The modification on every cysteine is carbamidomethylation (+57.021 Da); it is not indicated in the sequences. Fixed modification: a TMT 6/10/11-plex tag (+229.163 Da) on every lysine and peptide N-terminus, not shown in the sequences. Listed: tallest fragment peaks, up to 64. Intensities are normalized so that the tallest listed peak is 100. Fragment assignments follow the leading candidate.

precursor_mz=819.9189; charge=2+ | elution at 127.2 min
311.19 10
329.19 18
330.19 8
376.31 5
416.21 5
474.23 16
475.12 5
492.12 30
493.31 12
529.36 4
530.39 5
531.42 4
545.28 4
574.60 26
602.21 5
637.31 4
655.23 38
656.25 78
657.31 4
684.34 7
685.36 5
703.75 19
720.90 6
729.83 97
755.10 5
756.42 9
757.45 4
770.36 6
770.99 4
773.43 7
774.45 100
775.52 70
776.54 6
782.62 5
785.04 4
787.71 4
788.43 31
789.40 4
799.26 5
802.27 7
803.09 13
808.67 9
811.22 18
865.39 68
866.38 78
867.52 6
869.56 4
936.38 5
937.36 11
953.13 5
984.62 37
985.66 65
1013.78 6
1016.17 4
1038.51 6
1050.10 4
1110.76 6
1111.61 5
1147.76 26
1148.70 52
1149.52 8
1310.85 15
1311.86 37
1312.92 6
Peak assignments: y2 329.19; y3 492.12; y4 655.23; y6 865.39; y7 936.38; b4 602.21; b6 774.45; b8 984.62; b9 1147.76; b10 1310.85; y2-18 311.19; y3-18 474.23; y4-18 637.31; b6-18 756.42; a2 416.21; precursor-18^2+ 811.22; y3-18 13C 475.12; y3 13C 493.31; b6-18 13C 757.45
Candidate: TISATAPIYYM[Oxidation]Y - very strong
PTMs: oxidation on M11; Theoretical neutral mass: 1637.8214 Da; Mass error: +1.1 ppm; Share of listed intensity explained: 36%; Cleavages seen: 6 of 11; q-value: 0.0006; From protein: Tenascin (PAPYR_951, A0ABQ8UT77)

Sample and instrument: The sample comes from Paratrimastix pyriformis. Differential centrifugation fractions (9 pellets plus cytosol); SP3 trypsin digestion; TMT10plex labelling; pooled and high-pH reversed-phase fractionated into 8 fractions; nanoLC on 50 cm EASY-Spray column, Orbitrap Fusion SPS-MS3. Conditions of this sample: material: cells; tmt channels: differential centrifugation subcellular fractions (LOPIT). Digestion: trypsin. Acquired on Orbitrap Fusion with CID. Low-resolution MS/MS; allow 0.5 m/z on fragment masses.